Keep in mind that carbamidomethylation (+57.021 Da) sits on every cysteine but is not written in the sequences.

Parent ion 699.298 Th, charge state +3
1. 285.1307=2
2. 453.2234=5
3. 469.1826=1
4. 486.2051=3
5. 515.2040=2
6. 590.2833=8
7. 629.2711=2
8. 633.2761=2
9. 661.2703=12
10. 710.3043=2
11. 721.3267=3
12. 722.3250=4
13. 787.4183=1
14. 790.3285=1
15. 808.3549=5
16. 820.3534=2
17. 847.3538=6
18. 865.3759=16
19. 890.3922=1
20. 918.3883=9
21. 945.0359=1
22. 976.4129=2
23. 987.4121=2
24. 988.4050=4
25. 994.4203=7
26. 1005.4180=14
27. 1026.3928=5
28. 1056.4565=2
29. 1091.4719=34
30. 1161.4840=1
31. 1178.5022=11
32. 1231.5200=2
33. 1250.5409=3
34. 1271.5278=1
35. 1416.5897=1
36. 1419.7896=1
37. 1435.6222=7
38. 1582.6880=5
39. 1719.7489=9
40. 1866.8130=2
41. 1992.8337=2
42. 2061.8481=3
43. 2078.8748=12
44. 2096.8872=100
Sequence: DNFHFWASPEGSMHFMR [0.99]
PTMs: none; Intensity explained: 51%; Bond coverage: 13 of 16; Species: Mus musculus; Observed mass: 2094.872 Da; Order taken from the database: D1-N2, F15-R17
Peak assignments: 453.2234 y3 +FMR; 590.2833 y4 +H; 721.3267 y5 +M; 808.3549 y6 +S; 865.3759 y7 +G; 994.4203 y8 +E; 1091.4719 y9 +P; 1178.5022 y10 +S; 1435.6222 y12 +WA; 1582.6880 y13 +F; 1719.7489 y14 +H; 1866.8130 y15 +F; 661.2703 b5; 847.3538 b6 +W; 918.3883 b7 +A; 1005.4180 b8 +S; 1231.5200 b10 +PE; 976.4129 y8-H2O; 1161.4840 y10-NH3; 987.4121 b8-H2O; 633.2761 a5; 890.3922 a7

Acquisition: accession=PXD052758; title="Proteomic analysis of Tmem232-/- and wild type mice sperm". Sample origin: Mus musculus. Conditions of this sample: material: sperm from caudal epididymis; time: 8 weeks old; multiplexed genotypes: Tmem232 knockout and wild type. enzyme=trypsin. The instrument was timsTOF Pro. Note that fragments of known charge are reported as if singly charged.